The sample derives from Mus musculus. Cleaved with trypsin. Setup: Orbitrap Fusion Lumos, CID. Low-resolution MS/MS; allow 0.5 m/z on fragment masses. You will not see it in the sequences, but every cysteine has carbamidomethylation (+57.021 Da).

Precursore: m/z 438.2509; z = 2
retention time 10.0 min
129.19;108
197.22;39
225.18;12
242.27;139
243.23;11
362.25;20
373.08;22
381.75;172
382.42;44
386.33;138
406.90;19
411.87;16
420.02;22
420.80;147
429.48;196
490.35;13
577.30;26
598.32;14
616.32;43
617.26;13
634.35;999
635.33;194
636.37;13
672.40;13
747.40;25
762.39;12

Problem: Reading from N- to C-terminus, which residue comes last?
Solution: Lysine, K.

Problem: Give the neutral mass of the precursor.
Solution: Subtract 1.00728 from the m/z and multiply the result by 2: 874.487 Da.

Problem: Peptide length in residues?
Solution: 9 amino acid residues.

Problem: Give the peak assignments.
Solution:
| m/z | ion |
|---|---|
| 129.19 | y1-H2O |
| 225.18 | b2-NH3 |
| 242.27 | b2 |
| 381.75 | y8++ |
| 386.33 | b4 |
| 429.48 | precursor-H2O++ |
| 577.30 | y6 |
| 616.32 | y7-H2O |
| 634.35 | y7 |
| 635.33 | y7 isotope |
| 672.40 | b7 |

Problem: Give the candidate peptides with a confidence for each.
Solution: LKGSQGTGK (firm, 99%)

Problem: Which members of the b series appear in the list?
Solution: b2, b4 and b7.

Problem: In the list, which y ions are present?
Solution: y6, y7 and y8.